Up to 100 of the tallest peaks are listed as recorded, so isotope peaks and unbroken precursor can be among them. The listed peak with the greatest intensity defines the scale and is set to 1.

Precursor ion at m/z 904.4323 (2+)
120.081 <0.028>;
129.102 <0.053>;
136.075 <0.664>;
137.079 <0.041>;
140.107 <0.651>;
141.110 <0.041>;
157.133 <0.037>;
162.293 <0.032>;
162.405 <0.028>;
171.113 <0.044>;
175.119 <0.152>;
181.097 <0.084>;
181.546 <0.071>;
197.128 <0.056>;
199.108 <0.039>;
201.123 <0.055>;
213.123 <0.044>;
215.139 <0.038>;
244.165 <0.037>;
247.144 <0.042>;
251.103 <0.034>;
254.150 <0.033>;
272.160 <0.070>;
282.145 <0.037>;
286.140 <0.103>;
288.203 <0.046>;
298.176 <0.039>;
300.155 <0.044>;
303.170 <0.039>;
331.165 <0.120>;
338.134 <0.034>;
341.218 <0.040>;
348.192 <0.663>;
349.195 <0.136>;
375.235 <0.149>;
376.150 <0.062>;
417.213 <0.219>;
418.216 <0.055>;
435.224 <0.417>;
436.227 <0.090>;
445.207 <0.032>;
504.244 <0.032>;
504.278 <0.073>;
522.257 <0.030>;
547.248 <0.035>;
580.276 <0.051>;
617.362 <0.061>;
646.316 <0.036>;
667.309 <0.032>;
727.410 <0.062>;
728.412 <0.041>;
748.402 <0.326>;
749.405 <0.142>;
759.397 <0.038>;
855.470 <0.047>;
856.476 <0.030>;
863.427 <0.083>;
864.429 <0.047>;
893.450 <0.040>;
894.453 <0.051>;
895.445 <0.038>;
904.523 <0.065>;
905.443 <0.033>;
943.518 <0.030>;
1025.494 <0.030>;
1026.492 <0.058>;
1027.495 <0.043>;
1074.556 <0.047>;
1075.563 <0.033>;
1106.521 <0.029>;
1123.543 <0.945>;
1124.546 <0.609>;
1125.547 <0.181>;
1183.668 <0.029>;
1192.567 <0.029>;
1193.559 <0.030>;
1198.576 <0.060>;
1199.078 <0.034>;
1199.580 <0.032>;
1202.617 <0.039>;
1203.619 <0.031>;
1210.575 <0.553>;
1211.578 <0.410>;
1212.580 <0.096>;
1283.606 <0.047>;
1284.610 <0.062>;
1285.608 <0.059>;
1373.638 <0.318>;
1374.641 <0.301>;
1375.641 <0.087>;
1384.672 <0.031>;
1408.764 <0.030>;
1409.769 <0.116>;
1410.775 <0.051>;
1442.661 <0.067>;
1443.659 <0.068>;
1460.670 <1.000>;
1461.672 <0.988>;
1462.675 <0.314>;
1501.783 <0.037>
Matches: {"YK(+56.03)SYSPYDMLESIR": "90%"}
PTMs: propionylation on K2
Formula: C82H122N18O26S
Calculated mass: 1806.8498 Da
Mass error: +0.1 ppm
Matched intensity: 77%
Cleavages seen: 12 of 13
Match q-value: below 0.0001
Measured neutral mass: 1806.850 Da
Order not shown by the fragments: Y1-K2
Labelled peaks: 1460.670 = y12, 1461.672 = y12 isotope, 1123.543 = y9, 136.075 = Imm-Y, 348.192 = b2, 1124.546 = y9 isotope, 1210.575 = y10, 435.224 = b3, 1211.578 = y10 isotope, 748.402 = y6, 1373.638 = y11, 1462.675 = y12 2nd isotope, 1374.641 = y11 isotope, 417.213 = b3-18, 1125.547 = y9 2nd isotope, 175.119 = y1, 375.235 = y3, 749.405 = y6 isotope, 349.195 = b2 isotope, 331.165 = b2-17, 1212.580 = y10 2nd isotope, 436.227 = b3 isotope, 1375.641 = y11 2nd isotope, 863.427 = y7, 504.278 = y4, 272.160 = int. K(+56.03)S, 1443.659 = y12-18 isotope, 1442.661 = y12-18, 376.150 = int. PYD, 617.362 = y5, 1026.492 = y8, 201.123 = int. SI, 418.216 = b3-18 isotope, 580.276 = b4-18, 864.429 = y7 isotope, 288.203 = y2, 1027.495 = y8 isotope, 137.079 = Imm-Y isotope, 244.165 = int. K(+56.03)S-28, 251.103 = int. SY, 338.134 = int. SYS, 254.150 = int. K(+56.03)S-18, 667.309 = b5-18, 522.257 = int. K(+56.03)SYS, 1193.559 = y10-17, 1106.521 = y9-17, 1192.567 = y10-18

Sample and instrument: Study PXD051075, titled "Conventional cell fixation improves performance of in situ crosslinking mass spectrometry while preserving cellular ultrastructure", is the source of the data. Species listed for the study: Escherichia coli and Homo sapiens. Enzyme used for proteolysis: trypsin. Data were collected with HCD fragmentation on Orbitrap Eclipse.